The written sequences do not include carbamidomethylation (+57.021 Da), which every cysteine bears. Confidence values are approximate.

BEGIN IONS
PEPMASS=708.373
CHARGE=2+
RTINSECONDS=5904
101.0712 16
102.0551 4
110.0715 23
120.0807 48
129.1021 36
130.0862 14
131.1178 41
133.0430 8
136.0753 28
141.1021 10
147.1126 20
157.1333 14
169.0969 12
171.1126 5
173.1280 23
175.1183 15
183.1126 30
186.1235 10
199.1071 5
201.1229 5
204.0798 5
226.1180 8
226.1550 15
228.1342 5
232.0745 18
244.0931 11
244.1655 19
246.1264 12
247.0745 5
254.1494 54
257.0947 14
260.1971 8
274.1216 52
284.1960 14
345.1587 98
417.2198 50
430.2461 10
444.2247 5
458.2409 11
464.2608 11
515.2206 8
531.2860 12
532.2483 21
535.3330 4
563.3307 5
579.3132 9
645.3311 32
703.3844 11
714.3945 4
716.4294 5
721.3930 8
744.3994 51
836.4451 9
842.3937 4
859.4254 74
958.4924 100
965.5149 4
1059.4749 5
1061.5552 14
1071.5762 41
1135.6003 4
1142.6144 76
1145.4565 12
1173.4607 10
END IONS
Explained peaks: 175.1183 (y1) | 417.2198 (y3) | 532.2483 (y4) | 645.3311 (y5) | 744.3994 (y6) | 859.4254 (y7) | 958.4924 (y8) | 1071.5762 (y9) | 1142.6144 (y10) | 274.1216 (b2) | 345.1587 (b3) | 458.2409 (b4) | 515.2206 (y4-NH3) | 842.3937 (y7-NH3) | 246.1264 (a2) | 430.2461 (a4) | 204.0798 (internal CA-CO) | 232.0745 (internal CA) | 244.0931 (internal DQ) | 284.1960 (internal AIV) | 444.2247 (internal CAIV) | 101.0712 (imm. Q) | 133.0430 (imm. C(cam))
Proposed peptide: LCAIVDVIDQNR [fairly high]
Matched intensity: 56%
Cleavages seen: 9 of 11
Protein: Large ribosomal subunit protein eL14 (MEDL_40160, A0A8S3T0N7)
Residues: 26-37
Organism: Mytilus edulis
Order not shown by the fragments: L1-C2, Q10-N11

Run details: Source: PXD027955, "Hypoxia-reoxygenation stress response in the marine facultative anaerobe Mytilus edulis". Sample organism: Mytilus edulis. Sample details: material: digestive gland mitochondria; extract: phosphoprotein enrichment; treatment: hypoxia-reoxygenation (10 min anoxia, 15 min reoxygenation). Digested with trypsin. Acquired on Q Exactive.